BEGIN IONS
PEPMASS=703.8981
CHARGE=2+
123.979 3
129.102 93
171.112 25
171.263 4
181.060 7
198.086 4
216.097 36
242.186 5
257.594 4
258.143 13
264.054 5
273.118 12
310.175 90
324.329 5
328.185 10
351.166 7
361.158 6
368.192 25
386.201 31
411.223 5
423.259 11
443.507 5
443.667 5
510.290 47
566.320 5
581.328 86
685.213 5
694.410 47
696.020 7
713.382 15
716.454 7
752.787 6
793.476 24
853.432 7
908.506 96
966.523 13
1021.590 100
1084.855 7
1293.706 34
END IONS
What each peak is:
- y(2) +KY, 310.175
- y(3) +I, 423.259
- y(4) +S, 510.290
- y(5) +A, 581.328
- y(6) +L, 694.410
- y(7) +V, 793.476
- y(8) +D, 908.506
- y(9) +L, 1021.590
- y(12) +GSQ, 1293.706
- b(2) +LG, 171.112
- b(3) +S, 258.143
- b(4) +Q, 386.201
- b(7) +LDV, 713.382
- y(10)-H2O 2+, 566.320
- b(4)-H2O, 368.192
- b(10)-H2O, 966.523
- internal-SQ-H2O, 198.086
- internal-SQ, 216.097
- internal-IK, 242.186
- internal-GSQ, 273.118
- internal-LDV, 328.185
First choice: LGSQLDVLASIKY, high, 99%
Molecular formula: C64H107N15O20
Calculated mass: 1405.7817 Da
Error: -0.0 ppm
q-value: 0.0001
Order not shown by the fragments: K12-Y13

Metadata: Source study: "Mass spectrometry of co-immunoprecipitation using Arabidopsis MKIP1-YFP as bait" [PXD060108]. The sample under study is from Arabidopsis thaliana. Proteins were proteolysed with trypsin. Data were collected on Q Exactive. Where isotope peaks gave a fragment's charge, it was converted to its singly charged m/z.